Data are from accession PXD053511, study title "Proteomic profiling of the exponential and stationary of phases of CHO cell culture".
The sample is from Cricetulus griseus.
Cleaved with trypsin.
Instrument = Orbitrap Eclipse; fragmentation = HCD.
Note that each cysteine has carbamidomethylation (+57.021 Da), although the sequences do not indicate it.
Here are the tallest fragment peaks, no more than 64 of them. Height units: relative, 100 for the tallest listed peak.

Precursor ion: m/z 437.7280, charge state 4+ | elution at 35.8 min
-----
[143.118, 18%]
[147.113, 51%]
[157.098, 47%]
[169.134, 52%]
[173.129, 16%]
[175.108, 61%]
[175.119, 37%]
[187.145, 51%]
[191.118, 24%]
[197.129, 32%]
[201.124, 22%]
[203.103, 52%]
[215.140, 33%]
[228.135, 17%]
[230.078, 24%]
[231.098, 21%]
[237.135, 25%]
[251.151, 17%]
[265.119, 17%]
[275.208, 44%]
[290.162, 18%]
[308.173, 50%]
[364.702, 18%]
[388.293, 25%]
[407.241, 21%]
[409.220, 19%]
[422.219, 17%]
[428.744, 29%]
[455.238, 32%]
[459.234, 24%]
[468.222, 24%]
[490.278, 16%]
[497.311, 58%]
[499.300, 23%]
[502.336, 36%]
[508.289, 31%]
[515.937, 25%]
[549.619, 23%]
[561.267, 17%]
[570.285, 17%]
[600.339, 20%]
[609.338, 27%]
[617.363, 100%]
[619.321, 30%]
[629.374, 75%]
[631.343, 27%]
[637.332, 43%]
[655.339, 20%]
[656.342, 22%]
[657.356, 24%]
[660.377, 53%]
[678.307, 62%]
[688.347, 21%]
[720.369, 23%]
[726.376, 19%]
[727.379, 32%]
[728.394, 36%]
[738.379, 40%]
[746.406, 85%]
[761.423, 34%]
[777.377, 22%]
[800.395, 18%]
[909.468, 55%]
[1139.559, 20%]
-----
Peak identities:
147.11,y1
175.11,a2
203.10,b2
275.21,y2
308.17,int. GLH
364.70,y6-H2O++
388.29,y3
407.24,int. GLHV
409.22,int. TGLH
455.24,y7++
459.23,y11+++
502.34,y4
515.94,y13+++
549.62,y14+++
570.29,y9++
600.34,y5-NH3
609.34,b6
617.36,y5
688.35,y11++
728.39,y6-H2O
746.41,y6
909.47,y7
1139.56,y9
Proposed peptide: TTGLHVTEYEDNLKK
Match confidence: 0.99
Competing matches: n/a
Modifications: none | Monoisotopic mass: 1746.8788 Da | Species: Cricetulus griseus | Precursor neutral mass: 1746.883 Da